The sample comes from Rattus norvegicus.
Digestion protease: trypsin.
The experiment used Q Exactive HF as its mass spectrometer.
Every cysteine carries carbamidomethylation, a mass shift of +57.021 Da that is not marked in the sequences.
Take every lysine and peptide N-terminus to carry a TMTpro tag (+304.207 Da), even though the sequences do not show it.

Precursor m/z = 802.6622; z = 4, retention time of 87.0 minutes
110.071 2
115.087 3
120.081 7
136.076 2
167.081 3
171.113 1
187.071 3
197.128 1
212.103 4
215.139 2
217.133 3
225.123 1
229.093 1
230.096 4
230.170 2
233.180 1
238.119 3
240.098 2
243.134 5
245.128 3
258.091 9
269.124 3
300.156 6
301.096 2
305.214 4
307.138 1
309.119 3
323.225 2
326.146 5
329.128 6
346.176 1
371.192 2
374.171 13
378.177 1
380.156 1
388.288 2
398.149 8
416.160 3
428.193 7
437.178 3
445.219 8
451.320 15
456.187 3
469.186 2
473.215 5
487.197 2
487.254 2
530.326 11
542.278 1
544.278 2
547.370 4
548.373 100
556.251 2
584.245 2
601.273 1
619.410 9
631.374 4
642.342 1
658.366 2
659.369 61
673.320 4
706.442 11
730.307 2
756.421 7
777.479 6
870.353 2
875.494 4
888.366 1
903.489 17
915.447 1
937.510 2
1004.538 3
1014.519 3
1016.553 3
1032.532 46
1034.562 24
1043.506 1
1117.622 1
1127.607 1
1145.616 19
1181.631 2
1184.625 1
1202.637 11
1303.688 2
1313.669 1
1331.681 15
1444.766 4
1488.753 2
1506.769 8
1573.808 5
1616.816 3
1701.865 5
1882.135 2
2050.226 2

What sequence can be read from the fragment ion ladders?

Precursor m/z = 802.6622, charge = 4+, neutral mass = 3206.620 Da.

Beginning at water plus a proton (19.018), read the y ions from the C-terminus:
y1 451.320: +432.302 = K(+304.21)
y2 548.373: +97.053 = P
y3 619.410: +71.037 = A
y4 706.442: +87.032 = S
y5 777.479: +71.037 = A
y6 937.510: +160.031 = C(+57.02)
y7 1034.562: +97.052 = P
y8 1181.631: +147.069 = F
y? 1506.769: +325.138 = a gap, not read here
Step from the last y ion to MH+: 1700.86 = a gap, not read here

b-ion ladder, read starting at the N-terminus, from a single proton (1.007):
b2 530.326: +529.319 = perhaps P + Q, after taking off the terminal +304.21 (order unknown)
b3 659.369: +129.043 = E
b4 756.421: +97.052 = P
b5 903.489: +147.068 = F
b6 1032.532: +129.043 = E
b7 1145.616: +113.084 = L/I
b8 1202.637: +57.021 = G
b9 1331.681: +129.044 = E
b10 1444.766: +113.085 = L/I
b11 1573.808: +129.042 = E
b12 1701.865: +128.057 = Q

So far the sequence reads {529.319}EPFELGELEQ{325.138}FPCASAPK, with masses in place of the unread parts. Mass does not tell L from I, so L stands for either.

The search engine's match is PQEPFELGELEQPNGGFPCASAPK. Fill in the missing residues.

(tmtpro)-PQ accounts for the 529.319 gap (calc. 529.318).
PNGG accounts for the 325.138 gap (calc. 325.139).
The peptide's calculated mass is 3206.620 Da.

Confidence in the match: secure
Assignments: 451.320 is y1, 548.373 is y2, 619.410 is y3, 706.442 is y4, 777.479 is y5, 937.510 is y6, 1034.562 is y7, 1181.631 is y8, 1506.769 is y12, 530.326 is b2, 659.369 is b3, 756.421 is b4, 903.489 is b5, 1032.532 is b6, 1145.616 is b7, 1202.637 is b8, 1331.681 is b9, 1444.766 is b10, 1573.808 is b11, 1701.865 is b12, 1016.553 is y7-H2O, 1488.753 is y12-H2O, 1616.816 is y13-H2O, 642.342 is b3-NH3, 1014.519 is b6-H2O, 1127.607 is b7-H2O, 1184.625 is b8-H2O, 1313.669 is b9-H2O, 631.374 is a3, 875.494 is a5, 1004.538 is a6, 1117.622 is a7, 1303.688 is a9, 171.113 is internal-LG, 187.071 is internal-GE, 212.103 is internal-PN, 215.139 is internal-EL-CO, 217.133 is internal-PF-CO, 225.123 is internal-EL-H2O, 229.093 is internal-NGG, 230.096 is internal-PC-CO, 243.134 is internal-EL, 245.128 is internal-PF, 258.091 is internal-PC, 269.124 is internal-PNG, 300.156 is internal-ELG, 326.146 is internal-PNGG, 329.128 is internal-PCA, 371.192 is internal-LEQ, 374.171 is internal-EPF, 416.160 is internal-PCAS, 473.215 is internal-PNGGF, 487.197 is internal-PCASA, 487.254 is internal-PFEL, 544.278 is internal-PFELG, 673.320 is internal-PFELGE, 120.081 is imm. F, 305.214 is whole tag